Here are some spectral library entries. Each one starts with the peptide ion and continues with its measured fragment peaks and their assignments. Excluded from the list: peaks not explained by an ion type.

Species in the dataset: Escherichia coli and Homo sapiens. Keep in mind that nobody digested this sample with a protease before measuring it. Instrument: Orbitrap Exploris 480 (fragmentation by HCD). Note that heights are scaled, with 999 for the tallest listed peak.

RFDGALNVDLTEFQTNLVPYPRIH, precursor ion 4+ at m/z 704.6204
110.07 <78> imm. H
120.08 <258> imm. F
136.08 <203> imm. Y
156.08 <41> y1
169.13 <50> int. VP-CO
186.12 <46> int. NV-CO
197.13 <57> int. VP
200.14 <37> int. LN-CO
201.12 <142> int. DL-CO
214.12 <28> int. NV
215.10 <33> int. VD
215.14 <28> int. LT
216.10 <46> int. TN
228.13 <66> int. LN
229.12 <63> int. DL
231.10 <31> int. TE
276.13 <43> int. FQ
391.72 <54> y6(2+)
419.20 <40> b3
437.23 <40> b8(2+)
519.27 <32> a5
522.32 <144> y4
547.26 <253> b5
601.81 <26> b11(2+)
632.35 <56> a6
657.33 <29> b12-H2O(2+)
660.35 <216> b6
685.38 <45> y5
765.41 <42> y6-NH3
774.39 <370> b7
782.43 <999> y6
845.47 <38> a8
873.46 <75> b8
881.50 <151> y7
914.50 <35> y15(2+)
971.46 <47> b9-NH3
988.49 <267> b9
994.59 <43> y8
1101.57 <43> b10
1108.63 <49> y9
1209.68 <55> y10
Probability correct: 99%

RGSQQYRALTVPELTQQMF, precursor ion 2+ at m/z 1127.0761
120.08 <59> imm. F
136.08 <63> imm. Y
166.09 <58> y1
297.12 <31> y2
340.19 <44> int. PEL
358.17 <45> int. TQQ
407.17 <44> y3-H2O
425.18 <45> y3
429.22 <27> b4
441.24 <32> int. PELT
535.23 <34> y4-H2O
553.25 <28> y4
557.28 <40> b5
569.29 <55> int. PELTQ
697.35 <82> int. PELTQQ
735.37 <38> b13-NH3(2+)
743.89 <278> b13(2+)
800.44 <46> b14(2+)
850.96 <43> b15(2+)
859.42 <29> b7-NH3
876.45 <63> b7
906.48 <40> b16-NH3(2+)
914.99 <88> b16(2+)
930.46 <34> b8-NH3
947.47 <41> b8
970.51 <68> b17-NH3(2+)
976.45 <52> y8-NH3
979.02 <118> b17(2+)
993.47 <287> y8
1036.03 <36> b18-NH3(2+)
1043.54 <56> b9-NH3
1044.54 <172> b18(2+)
1092.55 <41> y9
1118.56 <999> precursor-NH3(2+)
1144.60 <64> b10-NH3
1243.66 <351> b11-NH3
1260.68 <69> b11
1469.74 <38> b13-NH3
1582.84 <37> b14-NH3
Probability correct: 99%

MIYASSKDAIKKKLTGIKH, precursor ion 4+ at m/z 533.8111
110.07 <345> imm. H
136.08 <372> imm. Y
156.08 <730> y1
217.14 <999> a2
219.13 <38> y4-NH3(2+)
245.13 <156> b2
284.17 <44> y2
552.00 <96> y15(3+)
555.33 <69> y5
575.69 <108> y16(3+)
630.04 <440> y17(3+)
667.74 <95> y18(3+)
668.41 <141> y6
676.43 <56> y12(2+)
783.99 <51> y14(2+)
796.51 <78> y7
827.51 <195> y15(2+)
863.02 <150> y16(2+)
924.59 <52> y8
Probability correct: 99%

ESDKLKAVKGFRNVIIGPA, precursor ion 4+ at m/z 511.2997
120.08 <142> imm. F
127.09 <150> int. GP-CO
155.08 <194> int. GP
171.11 <31> int. AV
187.11 <999> y2
189.09 <34> a2
199.07 <30> b2-H2O
217.08 <30> b2
226.12 <43> y3-H2O
244.13 <311> y3
491.29 <44> b9-H2O(2+)
491.95 <38> b13(3+)
500.29 <56> b9(2+)
524.97 <346> b14(3+)
555.28 <74> b5-H2O
562.66 <359> b15(3+)
600.36 <84> b16(3+)
619.36 <297> b17(3+)
728.90 <30> b13-NH3(2+)
737.41 <69> b13(2+)
772.43 <42> b7
777.94 <236> b14-H2O(2+)
786.95 <558> b14(2+)
834.49 <265> b15-H2O(2+)
843.49 <683> b15(2+)
853.48 <53> b8-H2O
871.49 <50> b8
Probability correct: 99%

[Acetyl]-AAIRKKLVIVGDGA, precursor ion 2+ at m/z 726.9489
147.08 <179> y2
185.09 <150> b2
301.11 <177> y4-H2O
418.19 <355> y5
461.81 <365> b8(2+)
518.36 <669> b9(2+)
531.28 <138> y6
567.89 <999> b10(2+)
596.41 <223> b11(2+)
653.92 <538> b12(2+)
682.43 <191> b13(2+)
710.47 <133> b6
717.95 <262> precursor-H2O(2+)
1035.71 <515> b9
Probability correct: 99%